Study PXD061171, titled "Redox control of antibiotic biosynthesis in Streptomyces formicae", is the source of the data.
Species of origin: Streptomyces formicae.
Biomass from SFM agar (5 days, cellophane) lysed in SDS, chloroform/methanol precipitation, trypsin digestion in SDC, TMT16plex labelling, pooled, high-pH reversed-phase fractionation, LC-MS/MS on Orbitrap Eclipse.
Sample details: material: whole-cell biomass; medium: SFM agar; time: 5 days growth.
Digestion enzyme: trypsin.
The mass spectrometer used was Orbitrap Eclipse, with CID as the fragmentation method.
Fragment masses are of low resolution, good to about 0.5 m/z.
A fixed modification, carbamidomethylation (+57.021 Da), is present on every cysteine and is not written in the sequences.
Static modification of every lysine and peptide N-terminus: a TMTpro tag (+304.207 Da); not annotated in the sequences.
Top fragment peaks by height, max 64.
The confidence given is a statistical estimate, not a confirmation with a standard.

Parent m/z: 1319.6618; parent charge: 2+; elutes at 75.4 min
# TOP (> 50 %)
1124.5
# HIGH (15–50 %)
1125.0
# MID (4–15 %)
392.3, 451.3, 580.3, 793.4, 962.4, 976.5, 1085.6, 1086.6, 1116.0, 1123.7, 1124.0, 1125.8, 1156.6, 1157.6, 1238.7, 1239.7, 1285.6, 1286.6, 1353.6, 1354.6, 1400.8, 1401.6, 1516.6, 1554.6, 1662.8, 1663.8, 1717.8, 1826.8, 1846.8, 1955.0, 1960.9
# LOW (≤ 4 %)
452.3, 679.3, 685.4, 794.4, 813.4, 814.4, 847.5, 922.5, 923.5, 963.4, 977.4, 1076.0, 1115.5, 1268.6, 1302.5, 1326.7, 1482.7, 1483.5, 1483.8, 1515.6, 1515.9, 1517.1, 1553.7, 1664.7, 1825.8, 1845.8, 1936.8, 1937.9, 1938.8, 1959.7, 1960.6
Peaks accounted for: 392.3 b1+; 451.3 y1+; 580.3 y2+; 679.3 y3+; 685.4 b4+; 793.4 y4+; 794.4 y4+ isotope; 813.4 b5+; 922.5 y5+; 923.5 y5+ isotope; 976.5 b6+; 977.4 b6+ isotope; 1085.6 y6+; 1123.7 b7+; 1124.5 y16++; 1156.6 y7+; 1157.6 y7+ isotope; 1238.7 b8+; 1239.7 b8+ isotope; 1268.6 y8-NH3+; 1285.6 y8+; 1353.6 b9+; 1400.8 y9+; 1401.6 y9+ isotope; 1482.7 b10+; 1515.9 y10+; 1553.7 b11+; 1662.8 y11+; 1663.8 y11+ isotope; 1825.8 y12+; 1845.8 b13+
Best hit: SPPVQYFDDEAYENVEK
Match probability: 0.99
Molecular formula: C107[13C]14H178N22[15N]4O39
Theoretical neutral mass: 2637.3096 Da
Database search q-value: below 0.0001
From protein: Inositol-1-phosphate synthase (KY5_4044, A0A291QBR0)
Measured neutral mass: 2637.309 Da
Residues the ladder does not order: P2-V4